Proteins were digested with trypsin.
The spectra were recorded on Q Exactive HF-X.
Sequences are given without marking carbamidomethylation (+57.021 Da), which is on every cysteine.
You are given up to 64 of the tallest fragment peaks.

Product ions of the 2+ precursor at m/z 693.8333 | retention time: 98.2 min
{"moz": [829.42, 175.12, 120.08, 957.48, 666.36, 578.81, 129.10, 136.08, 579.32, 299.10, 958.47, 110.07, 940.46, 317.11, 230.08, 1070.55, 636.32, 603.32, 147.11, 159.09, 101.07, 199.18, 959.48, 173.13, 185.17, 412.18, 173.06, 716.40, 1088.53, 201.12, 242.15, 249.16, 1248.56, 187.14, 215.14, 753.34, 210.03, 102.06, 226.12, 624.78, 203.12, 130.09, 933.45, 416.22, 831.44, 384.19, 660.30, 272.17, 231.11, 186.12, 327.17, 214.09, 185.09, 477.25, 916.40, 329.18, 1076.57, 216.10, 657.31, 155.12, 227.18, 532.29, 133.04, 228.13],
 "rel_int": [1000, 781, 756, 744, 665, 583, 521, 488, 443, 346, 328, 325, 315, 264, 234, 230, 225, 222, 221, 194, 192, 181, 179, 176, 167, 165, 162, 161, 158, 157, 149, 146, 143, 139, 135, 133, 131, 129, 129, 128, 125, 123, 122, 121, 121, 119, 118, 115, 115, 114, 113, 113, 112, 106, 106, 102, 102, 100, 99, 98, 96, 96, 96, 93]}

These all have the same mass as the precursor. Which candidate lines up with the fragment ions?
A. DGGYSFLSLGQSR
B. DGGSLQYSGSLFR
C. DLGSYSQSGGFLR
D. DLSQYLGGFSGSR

Option B, DGGSLQYSGSLFR. Ion types: b and y; matched: 5 for A, 10 for B, 2 for C and 2 for D.

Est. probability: 0.99
Annotated peaks: {"y7": 829.42, "y1": 175.12, "immonium F": 120.08, "y8": 957.48, "y6": 666.36, "immonium Y": 136.08, "y5": 579.32, "b4-H2O": 299.10, "y8-NH3": 940.46, "b4": 317.11, "b3": 230.08, "y9": 1070.55, "y12^2": 636.32, "immonium Q": 101.07, "int(SL-CO)": 173.13, "b5-H2O": 412.18, "b2": 173.06, "int(SL)": 201.12, "int(LQ)": 242.15, "int(SLQ)": 329.18}